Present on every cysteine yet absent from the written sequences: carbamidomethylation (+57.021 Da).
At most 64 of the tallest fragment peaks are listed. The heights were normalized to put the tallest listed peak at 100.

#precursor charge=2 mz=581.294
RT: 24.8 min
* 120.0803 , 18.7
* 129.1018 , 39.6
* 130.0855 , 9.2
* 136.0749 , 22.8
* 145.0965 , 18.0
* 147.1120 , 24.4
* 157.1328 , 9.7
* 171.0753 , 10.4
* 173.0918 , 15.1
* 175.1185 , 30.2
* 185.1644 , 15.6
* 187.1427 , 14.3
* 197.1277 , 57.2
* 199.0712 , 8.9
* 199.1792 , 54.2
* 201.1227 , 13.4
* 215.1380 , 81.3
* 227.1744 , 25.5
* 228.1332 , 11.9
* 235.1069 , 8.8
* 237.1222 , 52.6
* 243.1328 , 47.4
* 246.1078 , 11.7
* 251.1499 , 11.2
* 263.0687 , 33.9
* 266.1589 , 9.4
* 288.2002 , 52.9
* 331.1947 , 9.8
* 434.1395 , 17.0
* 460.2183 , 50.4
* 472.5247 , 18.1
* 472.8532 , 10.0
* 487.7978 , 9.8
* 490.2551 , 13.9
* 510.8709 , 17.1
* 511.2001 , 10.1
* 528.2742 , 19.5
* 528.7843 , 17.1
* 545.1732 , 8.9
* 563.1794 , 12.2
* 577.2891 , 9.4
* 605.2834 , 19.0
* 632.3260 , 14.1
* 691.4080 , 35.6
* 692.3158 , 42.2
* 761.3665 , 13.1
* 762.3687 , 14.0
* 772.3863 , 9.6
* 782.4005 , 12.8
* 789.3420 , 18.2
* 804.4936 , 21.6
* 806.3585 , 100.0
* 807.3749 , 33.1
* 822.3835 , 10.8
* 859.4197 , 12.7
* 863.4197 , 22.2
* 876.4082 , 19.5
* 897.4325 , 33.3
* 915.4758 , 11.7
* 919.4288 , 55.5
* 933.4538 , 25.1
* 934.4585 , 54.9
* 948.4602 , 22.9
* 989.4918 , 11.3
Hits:
* ELINSDSDIR, 99%
Chemical formula: C47H80N14O20; Share of listed intensity explained: 33%; Bonds covered: 7 of 9; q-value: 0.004; Protein match: ANK_REP_REGION domain-containing protein (CELE_T26A5.2, A0A8D9I648); Protein positions: 442-451; Taxon: Caenorhabditis elegans; Observed mass: 1160.573 Da
What each peak is:
* 120.0803 , 18.7 (?)
* 129.1018 , 39.6 (?)
* 130.0855 , 9.2 (?)
* 136.0749 , 22.8 (?)
* 145.0965 , 18.0 (?)
* 147.1120 , 24.4 (?)
* 157.1328 , 9.7 (?)
* 171.0753 , 10.4 (?)
* 173.0918 , 15.1 (?)
* 175.1185 , 30.2 (y(1))
* 185.1644 , 15.6 (?)
* 187.1427 , 14.3 (?)
* 197.1277 , 57.2 (?)
* 199.0712 , 8.9 (?)
* 199.1792 , 54.2 (?)
* 201.1227 , 13.4 (?)
* 215.1380 , 81.3 (a(2))
* 227.1744 , 25.5 (?)
* 228.1332 , 11.9 (?)
* 235.1069 , 8.8 (?)
* 237.1222 , 52.6 (?)
* 243.1328 , 47.4 (b(2))
* 246.1078 , 11.7 (?)
* 251.1499 , 11.2 (?)
* 263.0687 , 33.9 (?)
* 266.1589 , 9.4 (?)
* 288.2002 , 52.9 (y(2))
* 331.1947 , 9.8 (?)
* 434.1395 , 17.0 (?)
* 460.2183 , 50.4 (y(8)++)
* 472.5247 , 18.1 (?)
* 472.8532 , 10.0 (?)
* 487.7978 , 9.8 (?)
* 490.2551 , 13.9 (y(4))
* 510.8709 , 17.1 (?)
* 511.2001 , 10.1 (?)
* 528.2742 , 19.5 (?)
* 528.7843 , 17.1 (?)
* 545.1732 , 8.9 (?)
* 563.1794 , 12.2 (?)
* 577.2891 , 9.4 (?)
* 605.2834 , 19.0 (y(5))
* 632.3260 , 14.1 (?)
* 691.4080 , 35.6 (?)
* 692.3158 , 42.2 (y(6))
* 761.3665 , 13.1 (?)
* 762.3687 , 14.0 (?)
* 772.3863 , 9.6 (?)
* 782.4005 , 12.8 (?)
* 789.3420 , 18.2 (y(7)-NH3)
* 804.4936 , 21.6 (?)
* 806.3585 , 100.0 (y(7))
* 807.3749 , 33.1 (?)
* 822.3835 , 10.8 (?)
* 859.4197 , 12.7 (?)
* 863.4197 , 22.2 (?)
* 876.4082 , 19.5 (?)
* 897.4325 , 33.3 (?)
* 915.4758 , 11.7 (?)
* 919.4288 , 55.5 (y(8))
* 933.4538 , 25.1 (?)
* 934.4585 , 54.9 (?)
* 948.4602 , 22.9 (?)
* 989.4918 , 11.3 (?)

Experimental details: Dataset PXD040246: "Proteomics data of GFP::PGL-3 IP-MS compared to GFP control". The sample is from Caenorhabditis elegans. Sample details: material: embryos; treatment: heat stress (26 °C); extract: GFP-Trap immunoprecipitation. The protein sample was treated with trypsin for digestion. The mass spectrometer used was Orbitrap Exploris 480, with HCD as the fragmentation method.